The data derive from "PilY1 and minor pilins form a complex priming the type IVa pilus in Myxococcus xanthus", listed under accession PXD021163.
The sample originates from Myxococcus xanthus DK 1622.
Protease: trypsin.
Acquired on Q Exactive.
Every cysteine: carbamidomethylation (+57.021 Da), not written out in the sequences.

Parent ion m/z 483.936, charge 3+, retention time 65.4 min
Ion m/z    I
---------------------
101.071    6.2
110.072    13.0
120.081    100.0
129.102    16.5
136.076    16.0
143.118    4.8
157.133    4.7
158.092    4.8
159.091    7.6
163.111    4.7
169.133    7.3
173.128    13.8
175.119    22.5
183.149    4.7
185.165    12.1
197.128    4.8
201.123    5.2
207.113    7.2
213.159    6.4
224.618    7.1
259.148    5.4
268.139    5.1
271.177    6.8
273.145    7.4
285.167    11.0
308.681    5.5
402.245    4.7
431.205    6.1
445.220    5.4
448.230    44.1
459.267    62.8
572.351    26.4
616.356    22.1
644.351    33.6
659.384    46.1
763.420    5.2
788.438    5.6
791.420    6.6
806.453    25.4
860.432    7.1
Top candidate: QRYPVFSLGNLR
Posterior probability: 0.99
Mods: none
Elemental formula: C66H104N20O17
Calculated monoisotopic mass: 1448.7888 Da
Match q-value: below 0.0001
Organism: Myxococcus xanthus
Measured neutral mass: 1448.786 Da
What each peak is: [(175.119, "y1 +R"), (402.245, "y3 +NL"), (459.267, "y4 +G"), (572.351, "y5 +L"), (659.384, "y6 +S"), (806.453, "y7 +F"), (285.167, "b2 +QR"), (448.230, "b3 +Y"), (224.618, "b3++"), (273.145, "b4++ +P"), (644.351, "b5 +V"), (791.420, "b6 +F"), (158.092, "y1-NH3"), (271.177, "y2-NH3"), (788.438, "y7-H2O"), (268.139, "b2-NH3"), (431.205, "b3-NH3"), (101.071, "a1"), (616.356, "a5"), (763.420, "a6"), (169.133, "internal PV-CO"), (173.128, "internal SL-CO"), (197.128, "internal PV"), (201.123, "internal SL"), (120.081, "immonium F"), (136.076, "immonium Y")]